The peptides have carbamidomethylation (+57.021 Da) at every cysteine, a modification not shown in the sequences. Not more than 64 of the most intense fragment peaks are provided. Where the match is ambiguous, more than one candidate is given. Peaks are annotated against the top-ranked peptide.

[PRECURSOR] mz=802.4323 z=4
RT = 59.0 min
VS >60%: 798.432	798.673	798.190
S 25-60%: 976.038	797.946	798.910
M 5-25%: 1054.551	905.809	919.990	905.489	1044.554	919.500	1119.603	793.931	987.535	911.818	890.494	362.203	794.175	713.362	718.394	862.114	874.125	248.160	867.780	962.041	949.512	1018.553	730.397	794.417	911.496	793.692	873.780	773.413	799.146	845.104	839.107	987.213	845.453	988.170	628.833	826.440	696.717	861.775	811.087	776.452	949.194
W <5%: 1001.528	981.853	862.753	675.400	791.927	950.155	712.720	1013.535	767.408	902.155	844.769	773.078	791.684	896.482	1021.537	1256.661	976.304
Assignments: 798.19 parent-17^4, 976.04 b17^2, 797.95 parent-18^4, 798.91 b14^2, 1054.55 b9, 1044.55 b18^2, 919.50 b16^2, 1119.60 y10, 890.49 y8, 362.20 y3, 713.36 b6, 718.39 y19^3, 248.16 y2, 1018.55 y9, 730.40 b19^3, 794.42 y21^3, 911.50 b24^3, 873.78 b23^3, 773.41 b20^3 isotope, 845.10 b22^3 isotope, 628.83 y11^2, 826.44 b7, 696.72 b18^3, 811.09 b21^3, 776.45 y7, 949.19 b25^3, 1001.53 y9-17, 675.40 y6, 844.77 b22^3, 773.08 b20^3, 1256.66 y11
Match: RVAEQELLDASERVQLLHTQNTSLINTK [confident]
Modified residues: none
Monoisotopic mass: 3205.7055 Da
Matched intensity: 49%
Cleavages seen: 15 of 27
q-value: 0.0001
Species: Mus musculus
Measured neutral mass: 3205.700 Da

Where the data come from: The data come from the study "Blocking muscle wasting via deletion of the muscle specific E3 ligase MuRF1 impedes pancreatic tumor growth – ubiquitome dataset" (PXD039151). The sample under study is from Mus musculus. Sample details: material: tibialis anterior muscle (pooled); extract: diGly (K-ε-GG) ubiquitin remnant peptide enrichment. Digested with trypsin. Instrument used: Orbitrap Fusion Lumos. Fragmentation used: HCD.